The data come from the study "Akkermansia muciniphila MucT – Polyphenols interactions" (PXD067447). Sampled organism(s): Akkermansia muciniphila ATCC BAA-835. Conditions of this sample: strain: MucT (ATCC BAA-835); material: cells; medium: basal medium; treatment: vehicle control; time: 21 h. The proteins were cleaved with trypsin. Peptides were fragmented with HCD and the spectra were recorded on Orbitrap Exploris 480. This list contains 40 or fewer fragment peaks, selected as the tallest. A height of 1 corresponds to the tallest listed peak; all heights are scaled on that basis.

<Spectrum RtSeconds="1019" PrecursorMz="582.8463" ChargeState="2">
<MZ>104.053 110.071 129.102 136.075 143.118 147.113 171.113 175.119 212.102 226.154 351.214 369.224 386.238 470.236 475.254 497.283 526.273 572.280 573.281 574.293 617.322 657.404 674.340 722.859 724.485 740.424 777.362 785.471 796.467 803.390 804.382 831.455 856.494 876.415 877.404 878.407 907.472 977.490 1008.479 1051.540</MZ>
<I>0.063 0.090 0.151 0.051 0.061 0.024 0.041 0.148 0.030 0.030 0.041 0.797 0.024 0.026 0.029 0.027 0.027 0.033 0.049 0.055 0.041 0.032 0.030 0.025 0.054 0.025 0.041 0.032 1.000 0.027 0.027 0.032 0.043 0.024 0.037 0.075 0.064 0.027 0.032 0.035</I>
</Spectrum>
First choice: AVLALRGDPPR - highly likely, 90%
Modifications: none | Calculated mass: 1163.6775 Da | Intensity explained: 60% | Cleavages seen: 3 of 10 | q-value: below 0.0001 | Source protein: Methylenetetrahydrofolate reductase (Amuc_1055, B2UQZ6) | Location: 103-113 | Species: Akkermansia muciniphila
Peak annotations: 175.12 y1, 369.22 y3, 171.11 b2, 796.47 b8, 351.21 y3-18, 143.12 a2